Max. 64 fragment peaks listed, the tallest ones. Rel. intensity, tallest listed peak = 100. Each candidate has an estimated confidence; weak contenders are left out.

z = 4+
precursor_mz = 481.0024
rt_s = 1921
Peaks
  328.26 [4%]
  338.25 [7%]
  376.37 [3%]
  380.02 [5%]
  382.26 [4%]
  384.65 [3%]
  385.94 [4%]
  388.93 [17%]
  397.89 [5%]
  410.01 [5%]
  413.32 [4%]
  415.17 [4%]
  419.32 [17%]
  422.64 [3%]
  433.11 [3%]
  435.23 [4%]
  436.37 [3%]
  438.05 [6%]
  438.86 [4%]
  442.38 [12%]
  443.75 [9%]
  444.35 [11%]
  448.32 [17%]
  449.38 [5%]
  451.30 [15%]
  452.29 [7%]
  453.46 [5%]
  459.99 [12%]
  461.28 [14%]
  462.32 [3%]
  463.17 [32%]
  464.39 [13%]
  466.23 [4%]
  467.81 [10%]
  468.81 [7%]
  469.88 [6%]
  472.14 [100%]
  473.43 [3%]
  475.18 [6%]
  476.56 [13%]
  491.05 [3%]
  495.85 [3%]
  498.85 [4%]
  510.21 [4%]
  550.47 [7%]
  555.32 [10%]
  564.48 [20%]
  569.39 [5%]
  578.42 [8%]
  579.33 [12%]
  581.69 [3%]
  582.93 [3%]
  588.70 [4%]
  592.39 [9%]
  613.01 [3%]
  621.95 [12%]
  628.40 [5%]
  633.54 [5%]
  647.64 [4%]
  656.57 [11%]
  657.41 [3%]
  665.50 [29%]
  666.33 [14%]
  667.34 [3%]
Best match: [TMTpro]-SSLSSHSHQSQIYR
Certainty: very high
Modified residues: a TMTpro tag on the N-terminus; Formula: C75[13C]7H130N24[15N]2O27; Monoisotopic mass: 1919.9774 Da; Cleavages seen: 6 of 13; Source protein: Protein transport protein Sec16A (SEC16A, O15027); Location: 1368-1381; Organism: Homo sapiens
Peak annotations: y2 (338.25); y3 (451.30); b2-H2O (461.28); b2-H2O isotope (462.32); p-H2O++++ (476.56); b8++ or a3 (564.48); y9++ (578.42); y4 (579.33); b3 (592.39); y10++ (621.95); y11++ (665.50)

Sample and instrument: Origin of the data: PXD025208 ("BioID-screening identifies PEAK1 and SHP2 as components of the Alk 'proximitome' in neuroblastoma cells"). The sample originates from Homo sapiens. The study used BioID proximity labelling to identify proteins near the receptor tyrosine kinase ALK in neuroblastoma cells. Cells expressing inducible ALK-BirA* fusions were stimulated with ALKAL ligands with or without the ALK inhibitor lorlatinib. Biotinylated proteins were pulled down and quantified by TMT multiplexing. Recorded for this sample: strain: neuroblastoma cell line expressing inducible ALK-BirA*; material: cells; extract: streptavidin pull-down of biotinylated proteins. Digestion protease: trypsin. Recorded with CID fragmentation (instrument: Orbitrap Fusion Lumos). Low-resolution MS/MS; allow 0.5 m/z on fragment masses.